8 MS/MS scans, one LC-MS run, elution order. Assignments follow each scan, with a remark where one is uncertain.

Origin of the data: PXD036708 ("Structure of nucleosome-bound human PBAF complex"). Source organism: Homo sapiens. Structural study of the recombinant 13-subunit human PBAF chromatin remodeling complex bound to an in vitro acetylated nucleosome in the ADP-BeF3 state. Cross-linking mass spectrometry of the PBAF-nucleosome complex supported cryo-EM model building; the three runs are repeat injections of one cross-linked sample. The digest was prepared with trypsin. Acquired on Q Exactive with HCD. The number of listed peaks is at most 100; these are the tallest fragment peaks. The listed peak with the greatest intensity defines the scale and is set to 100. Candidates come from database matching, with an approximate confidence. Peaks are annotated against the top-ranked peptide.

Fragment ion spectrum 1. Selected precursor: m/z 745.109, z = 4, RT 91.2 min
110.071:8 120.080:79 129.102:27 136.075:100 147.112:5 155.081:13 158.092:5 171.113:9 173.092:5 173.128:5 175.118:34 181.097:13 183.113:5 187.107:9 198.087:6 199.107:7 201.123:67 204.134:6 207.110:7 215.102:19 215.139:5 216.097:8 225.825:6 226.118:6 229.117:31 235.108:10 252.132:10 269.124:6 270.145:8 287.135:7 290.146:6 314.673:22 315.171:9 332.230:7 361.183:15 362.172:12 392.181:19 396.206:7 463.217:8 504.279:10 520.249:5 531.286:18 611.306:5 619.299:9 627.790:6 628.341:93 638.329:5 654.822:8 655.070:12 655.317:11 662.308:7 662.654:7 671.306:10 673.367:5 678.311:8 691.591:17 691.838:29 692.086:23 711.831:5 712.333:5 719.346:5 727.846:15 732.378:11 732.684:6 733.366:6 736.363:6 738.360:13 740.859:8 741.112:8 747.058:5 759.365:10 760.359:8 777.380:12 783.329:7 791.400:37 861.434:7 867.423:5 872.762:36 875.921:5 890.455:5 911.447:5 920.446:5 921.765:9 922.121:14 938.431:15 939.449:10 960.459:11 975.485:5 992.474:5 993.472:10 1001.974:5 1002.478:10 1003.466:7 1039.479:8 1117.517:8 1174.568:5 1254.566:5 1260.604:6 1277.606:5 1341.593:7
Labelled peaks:
ion	m/z
y1	147.112
y2	204.134
y3	332.230
y5	504.279
y6	619.299
y6+++	207.110
y7	732.378
y8	861.434
y9	992.474
y21++	1117.517
y25+++	872.762
y25++++	654.822
y26+++	921.765
y26++++	691.591
b2	215.102
b3	362.172
b19++	993.472
y1-H2O	129.102
y12-H2O++	638.329
a2	187.107
p-NH3++++	740.859
PTA-H2O internal	252.132
PTA internal	270.145
imm F	120.080
y25++++ 13C	655.070
y25++++ 13C2	655.317
y26++++ 13C	691.838
y26++++ 13C2	692.086
p-NH3++++ 13C	741.112
Top candidate: VDFPTAIGMVVERD[Dehydrated]DGSTLMEIDGDKGK
P(correct): 10%
Next best: VDFPTAIGMVVERDD[Dehydrated]GSTLMEIDGDKGK [10%]; VDFPTAIGMVVERDDGST[Dehydrated]LMEIDGDKGK [5%]; VDFPTAIGMVVERDDGS[Dehydrated]TLMEIDGDKGK [5%]
Too few site-determining ions to place the modification firmly.

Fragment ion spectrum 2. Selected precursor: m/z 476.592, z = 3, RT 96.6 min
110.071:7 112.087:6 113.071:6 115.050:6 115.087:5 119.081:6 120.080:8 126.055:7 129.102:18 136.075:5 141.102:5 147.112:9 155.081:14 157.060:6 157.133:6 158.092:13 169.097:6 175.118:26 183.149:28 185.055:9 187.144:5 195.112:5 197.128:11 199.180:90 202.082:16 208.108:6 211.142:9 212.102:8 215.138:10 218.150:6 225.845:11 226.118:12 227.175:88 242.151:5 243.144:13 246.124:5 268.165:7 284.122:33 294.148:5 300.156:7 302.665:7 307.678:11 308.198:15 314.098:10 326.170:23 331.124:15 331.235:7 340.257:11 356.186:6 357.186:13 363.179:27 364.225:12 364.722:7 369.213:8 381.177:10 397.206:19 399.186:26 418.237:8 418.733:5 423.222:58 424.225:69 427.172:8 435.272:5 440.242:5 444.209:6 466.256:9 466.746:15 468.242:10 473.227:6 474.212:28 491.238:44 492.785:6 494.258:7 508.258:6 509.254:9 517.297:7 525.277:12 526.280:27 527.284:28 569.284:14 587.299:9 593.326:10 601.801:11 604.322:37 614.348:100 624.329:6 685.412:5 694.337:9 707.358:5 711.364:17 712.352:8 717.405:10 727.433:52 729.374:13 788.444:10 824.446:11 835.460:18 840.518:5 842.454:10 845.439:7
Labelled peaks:
ion	m/z
y1	175.118
y3	363.179
y4	491.238
y4++	246.124
y5	604.322
y5++	302.665
y6	717.405
y7	788.444
y9++	492.785
b2	202.082
b3	331.124
b4	444.209
b7	711.364
b8	824.446
y1-NH3	158.092
y4-H2O	473.227
y4-NH3	474.212
y5-NH3	587.299
y5-NH3++	294.148
b2-NH3	185.055
b3-NH3	314.098
b7-NH3	694.337
LT[Dehydrated]A internal	268.165
imm R-NH3	112.087
Top candidate: SNEILT[Dehydrated]AIIQGMR
P(correct): 85%

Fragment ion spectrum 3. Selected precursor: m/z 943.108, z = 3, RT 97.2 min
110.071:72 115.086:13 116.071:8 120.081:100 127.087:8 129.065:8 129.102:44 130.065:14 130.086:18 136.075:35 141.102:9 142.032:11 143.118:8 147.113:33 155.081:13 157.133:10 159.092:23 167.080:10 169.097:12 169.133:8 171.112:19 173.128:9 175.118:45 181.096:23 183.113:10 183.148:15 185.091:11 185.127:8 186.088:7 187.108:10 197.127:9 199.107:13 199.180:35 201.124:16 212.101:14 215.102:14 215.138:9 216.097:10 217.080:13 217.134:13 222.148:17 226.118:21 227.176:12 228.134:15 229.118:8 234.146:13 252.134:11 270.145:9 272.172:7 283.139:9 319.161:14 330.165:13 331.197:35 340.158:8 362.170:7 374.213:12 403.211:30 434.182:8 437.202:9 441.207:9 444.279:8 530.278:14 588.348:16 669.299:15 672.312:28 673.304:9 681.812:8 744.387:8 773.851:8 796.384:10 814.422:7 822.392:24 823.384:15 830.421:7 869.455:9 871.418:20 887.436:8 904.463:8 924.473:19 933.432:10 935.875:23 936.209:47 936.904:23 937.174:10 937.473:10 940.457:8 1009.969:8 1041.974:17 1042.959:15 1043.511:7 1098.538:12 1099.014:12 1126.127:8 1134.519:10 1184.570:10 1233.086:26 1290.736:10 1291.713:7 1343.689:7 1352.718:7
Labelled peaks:
ion	m/z
y1	147.113
y3	319.161
y4	434.182
y19++	1041.974
y22++	1184.570
y23++	1233.086
y23+++	822.392
b2	215.102
b3	362.170
b7	744.387
b15++	823.384
y1-H2O	129.102
y1-NH3	130.086
y19-CH4SO++	1009.969
b4-H2O	441.207
a2	187.108
imm F	120.081
Top candidate: VDFPTAIGMVVERDDGSTLM[Oxidation]EIDGDK picked at isotope +1
P(correct): 70%
Next best: VDFPTAIGM[Oxidation]VVERDDGSTLMEIDGDK picked at isotope +1 [20%]
Too few site-determining ions to place the modification firmly.

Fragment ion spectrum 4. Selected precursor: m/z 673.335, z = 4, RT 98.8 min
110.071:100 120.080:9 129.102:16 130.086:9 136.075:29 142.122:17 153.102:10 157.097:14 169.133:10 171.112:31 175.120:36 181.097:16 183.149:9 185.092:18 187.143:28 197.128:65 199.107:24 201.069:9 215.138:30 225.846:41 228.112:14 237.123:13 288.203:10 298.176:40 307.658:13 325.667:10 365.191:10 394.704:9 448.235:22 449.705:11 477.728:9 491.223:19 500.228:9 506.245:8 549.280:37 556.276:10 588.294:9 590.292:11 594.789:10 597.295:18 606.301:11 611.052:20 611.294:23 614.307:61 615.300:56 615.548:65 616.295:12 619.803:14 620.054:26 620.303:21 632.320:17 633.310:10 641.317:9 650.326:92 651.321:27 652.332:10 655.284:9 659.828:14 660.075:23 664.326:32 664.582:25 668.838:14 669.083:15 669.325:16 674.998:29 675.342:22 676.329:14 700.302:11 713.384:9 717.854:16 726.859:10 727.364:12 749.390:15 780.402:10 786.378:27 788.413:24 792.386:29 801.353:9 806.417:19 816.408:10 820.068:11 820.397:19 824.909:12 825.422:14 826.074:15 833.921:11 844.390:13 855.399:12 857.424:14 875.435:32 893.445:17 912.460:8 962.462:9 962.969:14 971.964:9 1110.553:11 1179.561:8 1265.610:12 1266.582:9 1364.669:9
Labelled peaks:
ion	m/z
y1	175.120
y2	288.203
y3	448.235
y4	549.280
y5	650.326
y5++	325.667
y6	749.390
y7	806.417
y8	893.445
y12	1265.610
y12++	633.310
y13	1364.669
y22+++	792.386
y23+++	826.074
y23++++	619.803
b2	215.138
b13++	713.384
b16++	833.921
y5-H2O	632.320
y7-H2O	788.413
y7-H2O++	394.704
y8-H2O	875.435
y11-NH3	1179.561
y17-H2O++	912.460
b2-H2O	197.128
b3-H2O	298.176
b16-H2O++	824.909
b16-NH3++	825.422
b19-H2O++	962.462
b19-NH3++	962.969
a2	187.143
p-H2O++++	668.838
p-NH3++++	669.083
GV-CO internal	129.102
GV internal	157.097
TP-CO internal	171.112
TP-H2O internal	181.097
TP internal	199.107
LNH internal	365.191
imm H	110.071
imm Y	136.075
y23++++ 13C	620.054
y23++++ 13C2	620.303
Top candidate: LTTPTYGDLNHLVS[Dehydrated]ATMSGVTTC[Carbamidomethyl]LR
P(correct): 30%
Next best: LTTPTYGDLNHLVSAT[Dehydrated]MSGVTTC[Carbamidomethyl]LR [25%]; LTTPT[Dehydrated]YGDLNHLVSATMSGVTTC[Carbamidomethyl]LR [10%]; LTTPTYGD[Dehydrated]LNHLVSATMSGVTTC[Carbamidomethyl]LR [5%]
Too few site-determining ions to place the modification firmly.

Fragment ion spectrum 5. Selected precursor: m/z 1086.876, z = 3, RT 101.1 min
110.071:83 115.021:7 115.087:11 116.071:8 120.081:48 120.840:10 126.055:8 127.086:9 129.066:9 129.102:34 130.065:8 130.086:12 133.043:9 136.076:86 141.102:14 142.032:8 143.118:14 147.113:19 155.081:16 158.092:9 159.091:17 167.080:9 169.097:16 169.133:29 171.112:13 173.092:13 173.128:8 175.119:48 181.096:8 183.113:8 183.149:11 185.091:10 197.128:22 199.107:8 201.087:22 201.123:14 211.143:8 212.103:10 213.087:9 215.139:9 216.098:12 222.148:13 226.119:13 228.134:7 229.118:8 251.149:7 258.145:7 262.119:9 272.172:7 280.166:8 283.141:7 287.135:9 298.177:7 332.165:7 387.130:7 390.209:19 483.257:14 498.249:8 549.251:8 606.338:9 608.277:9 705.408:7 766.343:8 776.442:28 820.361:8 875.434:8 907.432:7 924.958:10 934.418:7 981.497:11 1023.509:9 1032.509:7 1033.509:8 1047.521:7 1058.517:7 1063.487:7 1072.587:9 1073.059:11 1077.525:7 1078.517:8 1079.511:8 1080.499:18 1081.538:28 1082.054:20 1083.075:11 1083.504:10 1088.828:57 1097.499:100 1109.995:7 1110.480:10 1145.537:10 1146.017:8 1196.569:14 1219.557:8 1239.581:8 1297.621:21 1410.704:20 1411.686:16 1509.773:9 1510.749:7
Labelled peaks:
ion	m/z
y1	175.119
y3	390.209
y6	766.343
y9	1097.499
y9++	549.251
y10	1196.569
y11	1297.621
y12	1410.704
y13	1509.773
b8	934.418
b9	1047.521
b16++	875.434
b17++	924.958
b18++	981.497
y1-NH3	158.092
y9-H2O	1079.511
b19-NH3++	1023.509
b20-NH3++	1073.059
PVT-H2O internal	280.166
TNA internal	287.135
PVT internal	298.177
PVTNA internal	483.257
imm F	120.081
imm Y	136.076
Top candidate: M[Oxidation]KE[Dehydrated]IAEAYLGYPVTNAVITVPAYFNDSQR
P(correct): 15%
Next best: M[Oxidation]KEIAE[Dehydrated]AYLGYPVTNAVITVPAYFNDSQR [15%]
Too few site-determining ions to place the modification firmly.

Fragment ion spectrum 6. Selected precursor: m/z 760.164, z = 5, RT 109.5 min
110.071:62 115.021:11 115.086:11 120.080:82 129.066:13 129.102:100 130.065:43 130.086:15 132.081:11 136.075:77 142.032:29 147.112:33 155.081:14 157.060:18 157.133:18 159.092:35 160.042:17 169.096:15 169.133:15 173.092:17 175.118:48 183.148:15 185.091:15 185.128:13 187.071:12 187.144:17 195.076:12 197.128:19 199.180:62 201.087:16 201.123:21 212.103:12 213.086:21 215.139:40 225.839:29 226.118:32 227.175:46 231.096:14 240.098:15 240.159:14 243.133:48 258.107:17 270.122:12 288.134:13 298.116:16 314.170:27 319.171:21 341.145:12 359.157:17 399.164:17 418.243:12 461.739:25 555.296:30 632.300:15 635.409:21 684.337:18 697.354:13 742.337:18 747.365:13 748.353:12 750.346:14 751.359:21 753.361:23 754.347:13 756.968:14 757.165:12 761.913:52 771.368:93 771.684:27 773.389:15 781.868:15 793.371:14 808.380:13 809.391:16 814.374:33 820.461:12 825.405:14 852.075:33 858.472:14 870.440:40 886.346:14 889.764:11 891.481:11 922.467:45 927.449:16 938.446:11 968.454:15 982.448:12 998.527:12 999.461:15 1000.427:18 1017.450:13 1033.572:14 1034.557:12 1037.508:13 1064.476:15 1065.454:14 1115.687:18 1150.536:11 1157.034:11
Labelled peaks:
ion	m/z
y1	175.118
y3	319.171
y4	418.243
y5	555.296
y6	684.337
y7	771.368
y8	870.440
y9	998.527
y17++	1064.476
y20+++	814.374
y21+++	852.075
y22+++	889.764
y23+++	927.449
b8	1017.450
y7-H2O	753.361
y7-NH3	754.347
b2-H2O	298.116
b3-H2O	399.164
b7-H2O	886.346
b8-H2O	999.461
b8-NH3	1000.427
a2	288.134
p-CH4SO^5	747.365
LEA internal	314.170
TEQ-H2O internal	341.145
TEQ internal	359.157
imm H	110.071
imm Y	136.075
imm W	159.092
Top candidate: EWTEQETLLLLEALEM[Oxidation]YKDDW[Dioxidation]NKVSEHVGSR
P(correct): 35%

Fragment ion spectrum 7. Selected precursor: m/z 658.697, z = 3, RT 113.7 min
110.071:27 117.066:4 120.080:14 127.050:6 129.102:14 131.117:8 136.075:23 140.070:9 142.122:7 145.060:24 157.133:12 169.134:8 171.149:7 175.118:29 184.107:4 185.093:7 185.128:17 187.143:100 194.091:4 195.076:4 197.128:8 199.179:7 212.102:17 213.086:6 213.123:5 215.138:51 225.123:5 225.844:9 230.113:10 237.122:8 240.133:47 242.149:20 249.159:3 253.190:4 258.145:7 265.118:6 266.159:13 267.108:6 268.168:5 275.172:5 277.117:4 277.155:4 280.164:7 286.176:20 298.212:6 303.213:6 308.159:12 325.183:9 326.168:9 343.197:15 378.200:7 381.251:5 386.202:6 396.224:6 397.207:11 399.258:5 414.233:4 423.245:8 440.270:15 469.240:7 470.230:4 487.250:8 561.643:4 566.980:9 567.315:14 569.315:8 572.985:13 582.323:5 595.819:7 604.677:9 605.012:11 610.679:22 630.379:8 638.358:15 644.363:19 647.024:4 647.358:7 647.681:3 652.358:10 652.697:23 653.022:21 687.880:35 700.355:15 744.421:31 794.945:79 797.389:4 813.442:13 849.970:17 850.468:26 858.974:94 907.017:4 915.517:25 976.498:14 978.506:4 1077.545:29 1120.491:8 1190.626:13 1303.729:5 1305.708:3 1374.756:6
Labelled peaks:
ion	m/z
y1	175.118
y2	303.213
y3	440.270
y4	569.315
y5	700.355
y6	813.442
y7	976.498
y8	1077.545
y9	1190.626
y9++	595.819
y10++	652.358
y11	1374.756
y11++	687.880
y12++	744.421
y13++	794.945
y14++	858.974
y14+++	572.985
y15++	915.517
y15+++	610.679
b1	145.060
b2	258.145
b3	386.202
b4	487.250
y3-NH3	423.245
y14-H2O++	849.970
y14-NH3++	850.468
b2-H2O	240.133
b4-H2O	469.240
b5-H2O	582.323
a1	117.066
p-H2O+++	652.697
p-NH3+++	653.022
IA-CO internal	157.133
IA internal	185.128
TI-CO internal	187.143
TI-H2O internal	197.128
QT-H2O internal	212.102
TI internal	215.138
QT internal	230.113
TY-CO internal	237.122
IQ internal	242.149
YL-CO internal	249.159
TY internal	265.118
HK internal	266.159
EH internal	267.108
YL internal	277.155
TIA internal	286.176
IAL internal	298.212
IQT-H2O internal	325.183
IQT internal	343.197
ITY internal	378.200
TIAL internal	399.258
QTIA internal	414.233
imm H	110.071
imm Y	136.075
Top candidate: [Carbamyl]-TIQTIALITYLMEHKR
P(correct): 90%

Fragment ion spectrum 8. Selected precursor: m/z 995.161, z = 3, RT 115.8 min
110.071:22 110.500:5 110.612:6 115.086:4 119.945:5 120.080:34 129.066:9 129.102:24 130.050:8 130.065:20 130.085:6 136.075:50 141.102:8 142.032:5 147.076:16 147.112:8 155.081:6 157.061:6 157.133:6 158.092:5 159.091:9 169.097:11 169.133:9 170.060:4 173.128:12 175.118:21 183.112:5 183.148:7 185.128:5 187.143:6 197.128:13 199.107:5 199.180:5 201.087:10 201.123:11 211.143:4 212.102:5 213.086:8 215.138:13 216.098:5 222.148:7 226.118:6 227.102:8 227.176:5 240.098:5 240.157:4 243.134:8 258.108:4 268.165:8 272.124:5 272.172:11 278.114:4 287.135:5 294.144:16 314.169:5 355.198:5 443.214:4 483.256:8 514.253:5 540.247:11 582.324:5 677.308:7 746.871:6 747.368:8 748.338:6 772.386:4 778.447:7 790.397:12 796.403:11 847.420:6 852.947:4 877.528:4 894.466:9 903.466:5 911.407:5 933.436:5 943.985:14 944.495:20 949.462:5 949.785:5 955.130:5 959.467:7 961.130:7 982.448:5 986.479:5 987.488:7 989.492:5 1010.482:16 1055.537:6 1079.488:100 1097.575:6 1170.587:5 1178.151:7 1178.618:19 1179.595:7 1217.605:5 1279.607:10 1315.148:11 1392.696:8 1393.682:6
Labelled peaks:
ion	m/z
y1	175.118
y6	748.338
y7	911.407
y8	982.448
y9	1079.488
y9++	540.247
y11	1279.607
y12	1392.696
b2	243.134
b3	314.169
b4	443.214
b5	514.253
b6	677.308
b7	790.397
b8	847.420
b9	1010.482
y1-NH3	158.092
b7-H2O	772.386
a2	215.138
p-NH3+++	989.492
VPA internal	268.165
AEA internal	272.124
TNA internal	287.135
PVTNA internal	483.256
PVTNAV internal	582.324
imm F	120.080
imm Y	136.075
Top candidate: EIAEAYLGYPVTNAVITVPAYFND[Dehydrated]SQR
P(correct): 50%
Next best: EIAEAYLGYPVTNAVITVPAYFNDS[Dehydrated]QR [35%]
Too few site-determining ions to place the modification firmly.